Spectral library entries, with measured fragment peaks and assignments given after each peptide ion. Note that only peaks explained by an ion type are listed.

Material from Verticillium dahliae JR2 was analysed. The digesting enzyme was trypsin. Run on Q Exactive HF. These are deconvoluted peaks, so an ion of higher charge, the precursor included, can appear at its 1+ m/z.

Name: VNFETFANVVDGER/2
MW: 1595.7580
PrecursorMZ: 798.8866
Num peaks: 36
120.081 29 imm(F)
158.093 2 y1-NH3
175.119 20 y1
186.087 3 int(AN)
186.123 9 a2
197.093 16 b2-NH3
214.119 81 b2
221.129 3 int(TF-CO)
234.124 11 int(NF-CO)
249.123 13 int(TF)
262.118 13 int(NF)
277.119 22 int(FE)
304.163 2 y2
343.171 2 b3-H2O
344.158 3 b3-NH3
360.155 12 int(FET-H2O)
361.184 100 b3
378.165 12 int(FET)
391.160 12 int(NFE)
462.233 3 a4
473.203 3 b4-NH3
476.210 17 y4
490.232 2 b4
573.268 4 b5-H2O
575.278 29 y5
591.277 3 b5
674.349 14 y6
771.358 3 y7-NH3
788.390 42 y7
859.429 64 y8
1006.498 77 y9
1107.546 79 y10
1218.572 3 b11-H2O
1219.549 3 b11-NH3
1236.582 41 b11
1383.646 18 y12
Assignment confidence: near certain

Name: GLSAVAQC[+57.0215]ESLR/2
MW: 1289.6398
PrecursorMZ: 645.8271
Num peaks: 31
131.081 4 int(SA-CO)
143.118 35 a2
158.092 1 y1-NH3
159.076 8 int(SA)
171.113 23 b2
175.119 10 y1
200.103 3 int(AQ)
230.150 1 a3
240.134 30 b3-H2O
258.145 23 b3
288.203 3 y2
301.187 4 a4
311.171 33 b4-H2O
329.181 14 b4
358.209 1 y3-NH3
375.234 10 y3
410.240 3 b5-H2O
428.250 4 b5
471.291 1 a6
481.277 1 b6-H2O
499.286 1 b6
504.278 6 y4
664.308 26 y5
774.354 4 y6-H2O
775.341 5 y6-NH3
792.367 29 y6
846.378 3 y7-NH3
863.404 100 y7
962.473 41 y8
1033.507 14 y9
1120.541 19 y10
Assignment confidence: near certain

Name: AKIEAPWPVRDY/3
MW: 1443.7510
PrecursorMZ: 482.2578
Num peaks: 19
112.087 2 imm(R-NH3)
136.076 9 imm(Y)
159.092 88 imm(W)
200.139 6 b2
256.143 5 int(PW-CO)
272.135 5 int(RD)
284.140 12 int(PW)
313.224 2 b3
353.229 2 int(PVR)
442.266 5 b4
453.208 5 y3
468.258 2 int(PVRD)
495.292 2 b5-H2O
496.278 2 b5-NH3
513.302 13 b5
552.278 14 y4
582.357 2 a6
610.355 8 b6
649.330 100 y5
Assignment confidence: near certain

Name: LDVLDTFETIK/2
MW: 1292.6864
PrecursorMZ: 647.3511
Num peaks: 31
120.081 18 imm(F)
129.102 10 y1-H2O
130.086 7 y1-NH3
147.113 15 y1
185.165 25 int(VL-CO)
187.108 12 int(DV-CO)
187.144 2 int(TI-CO)
201.123 45 a2
213.160 12 int(VL)
215.102 8 int(DV)
215.138 5 int(TI)
221.129 5 int(TF-CO)
229.118 100 b2
249.123 3 int(TF)
260.196 8 y2
300.192 10 a3
328.186 65 b3
360.154 9 int(TFE-H2O)
361.244 24 y3
378.167 10 int(TFE)
472.272 3 y4-H2O
490.289 9 y4
493.191 5 int(DTFE)
637.355 15 y5
738.403 37 y6
835.419 7 y7-H2O
853.431 90 y7
948.501 8 y8-H2O
966.515 78 y8
1065.579 32 y9
1180.610 25 y10
Assignment confidence: near certain